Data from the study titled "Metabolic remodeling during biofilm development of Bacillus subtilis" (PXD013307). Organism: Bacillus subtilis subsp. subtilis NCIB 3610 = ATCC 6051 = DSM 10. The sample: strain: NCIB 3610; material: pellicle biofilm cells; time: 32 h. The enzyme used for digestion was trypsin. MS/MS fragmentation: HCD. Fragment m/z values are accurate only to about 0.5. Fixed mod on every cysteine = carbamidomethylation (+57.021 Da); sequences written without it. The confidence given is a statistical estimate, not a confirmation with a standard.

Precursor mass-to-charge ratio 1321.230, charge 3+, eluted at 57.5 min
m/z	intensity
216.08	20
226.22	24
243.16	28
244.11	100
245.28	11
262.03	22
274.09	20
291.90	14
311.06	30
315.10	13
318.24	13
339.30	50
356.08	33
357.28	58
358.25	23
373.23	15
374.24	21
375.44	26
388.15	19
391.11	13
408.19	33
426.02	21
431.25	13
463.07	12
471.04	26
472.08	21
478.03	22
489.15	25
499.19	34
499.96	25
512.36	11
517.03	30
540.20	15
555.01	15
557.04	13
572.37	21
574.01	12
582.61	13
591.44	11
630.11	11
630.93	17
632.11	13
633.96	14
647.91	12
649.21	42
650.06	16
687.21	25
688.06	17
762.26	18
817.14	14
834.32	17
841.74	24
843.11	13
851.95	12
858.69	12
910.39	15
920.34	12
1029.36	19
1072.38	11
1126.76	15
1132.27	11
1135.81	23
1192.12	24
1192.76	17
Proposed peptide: ENLCMGEIFDQNEIENACIMSQCHEFICNLDK (0.90)
Calculated monoisotopic mass: 3960.6555 Da | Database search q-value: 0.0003 | Protein match: SPbeta prophage-derived sublancin-168-processing and transport ATP-binding protein SunT (sunT, P68579) | Protein positions: 575-606 | Protein's organism: Bacillus subtilis | Residues the ladder does not order: E1-N2, M5-E7, I8-F26, N29-L30, D31-K32
Assignments: 216.08 -> a2+ | 244.11 -> b2+ | 262.03 -> y2+ | 357.28 -> b3+ | 489.15 -> y4+ | 499.19 -> b4-H2O+ | 517.03 -> b4+ | 630.11 -> b5-H2O+ | 649.21 -> y5+ | 650.06 -> y5+ iso1 | 687.21 -> b6-H2O+ | 762.26 -> y6+ | 817.14 -> b7-NH3+ | 834.32 -> b7+